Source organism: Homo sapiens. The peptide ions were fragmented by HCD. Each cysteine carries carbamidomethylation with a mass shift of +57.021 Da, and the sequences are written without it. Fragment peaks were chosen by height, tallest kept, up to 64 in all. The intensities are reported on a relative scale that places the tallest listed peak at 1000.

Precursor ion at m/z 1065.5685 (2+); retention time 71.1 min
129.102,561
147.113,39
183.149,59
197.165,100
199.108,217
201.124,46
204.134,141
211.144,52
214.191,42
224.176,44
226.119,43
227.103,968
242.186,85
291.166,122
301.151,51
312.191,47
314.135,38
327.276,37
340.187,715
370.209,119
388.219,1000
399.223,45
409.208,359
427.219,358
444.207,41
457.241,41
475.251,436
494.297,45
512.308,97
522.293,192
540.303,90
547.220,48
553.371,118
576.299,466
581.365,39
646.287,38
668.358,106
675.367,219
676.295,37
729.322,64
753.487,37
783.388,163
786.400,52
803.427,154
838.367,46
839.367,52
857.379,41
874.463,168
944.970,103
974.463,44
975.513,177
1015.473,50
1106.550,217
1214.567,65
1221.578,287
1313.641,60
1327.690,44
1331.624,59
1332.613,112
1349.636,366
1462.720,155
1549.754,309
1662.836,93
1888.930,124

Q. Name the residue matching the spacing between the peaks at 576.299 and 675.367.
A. It works out to 99.068, which fits valine (V) (residue mass 99.068).

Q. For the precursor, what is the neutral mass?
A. It comes to 2129.122 Da, via (m/z − 1.00728) × 2.

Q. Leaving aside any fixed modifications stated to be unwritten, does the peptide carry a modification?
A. No, nothing to report.

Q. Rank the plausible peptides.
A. KIPEISIQDMTAQVTSPSGK
Match probability: 99%

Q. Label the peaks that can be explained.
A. 129.102 = y1-H2O; 147.113 = y1; 183.149 = int. IP-CO; 199.108 = int. PE-CO; 201.124 = int. IS; 204.134 = y2; 211.144 = int. IP; 214.191 = a2; 224.176 = b2-H2O; 227.103 = int. PE; 242.186 = b2; 291.166 = y3; 301.151 = int. TAQ; 340.187 = int. IPE; 370.209 = y4-H2O; 388.219 = y4; 427.219 = int. PEIS; 444.207 = int. SIQD; 457.241 = y5-H2O; 475.251 = y5; 540.303 = int. PEISI; 553.371 = a5; 576.299 = y6; 581.365 = b5; 668.358 = int. PEISIQ; 675.367 = y7; 786.400 = y8-NH3; 803.427 = y8; 874.463 = y9; 944.970 = y18^2; 975.513 = y10; 1106.550 = y11; 1221.578 = y12; 1327.690 = b12; 1331.624 = y13-H2O; 1332.613 = y13-NH3; 1349.636 = y13; 1462.720 = y14; 1549.754 = y15; 1662.836 = y16; 1888.930 = y18

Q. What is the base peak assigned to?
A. m/z 388.219 is identified as y4, representing the last 4 residues (PSGK), charge 1+.

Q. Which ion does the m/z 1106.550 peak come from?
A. At m/z 1106.550: y11, corresponding to the last 11 residues (MTAQVTSPSGK), charge 1+.

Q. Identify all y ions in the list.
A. y1, y2, y3, y4, y5, y6, y7, y8, y9, y10, y11, y12, y13, y14, y15, y16 and y18.